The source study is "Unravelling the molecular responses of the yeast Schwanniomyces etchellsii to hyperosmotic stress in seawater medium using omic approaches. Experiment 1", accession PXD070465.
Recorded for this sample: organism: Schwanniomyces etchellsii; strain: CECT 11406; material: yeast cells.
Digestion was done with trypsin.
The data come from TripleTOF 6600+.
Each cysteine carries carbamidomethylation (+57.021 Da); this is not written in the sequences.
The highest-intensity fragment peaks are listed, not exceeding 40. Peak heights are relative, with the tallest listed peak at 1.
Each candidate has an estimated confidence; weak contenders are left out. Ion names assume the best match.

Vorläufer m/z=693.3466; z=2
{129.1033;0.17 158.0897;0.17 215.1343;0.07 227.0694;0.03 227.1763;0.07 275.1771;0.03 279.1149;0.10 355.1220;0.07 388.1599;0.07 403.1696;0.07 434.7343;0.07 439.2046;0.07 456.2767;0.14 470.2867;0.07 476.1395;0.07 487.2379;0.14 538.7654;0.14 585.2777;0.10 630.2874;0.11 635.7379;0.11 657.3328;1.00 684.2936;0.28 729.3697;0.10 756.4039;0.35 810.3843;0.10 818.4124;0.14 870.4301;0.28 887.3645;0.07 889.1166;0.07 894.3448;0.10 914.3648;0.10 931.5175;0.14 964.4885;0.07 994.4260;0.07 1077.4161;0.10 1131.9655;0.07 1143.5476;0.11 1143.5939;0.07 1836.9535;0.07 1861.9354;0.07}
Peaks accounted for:
657.3328,y6
756.4039,y7 +V
870.4301,y8 +N
1143.5476,y10 +CL
403.1696,b3 +EIC
630.2874,b5 +LN
729.3697,b6 +V
158.0897,y1-NH3
487.2379,int CLNV
Best match: EICLNVPGEAQR [strong, 90%]
Mods: only the fixed ones
Calculated mass: 1384.6769 Da
Intensity explained: 44%
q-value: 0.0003
Observed mass: 1384.679 Da
Order not fixed by the main ion series: E1-I2, P7-R12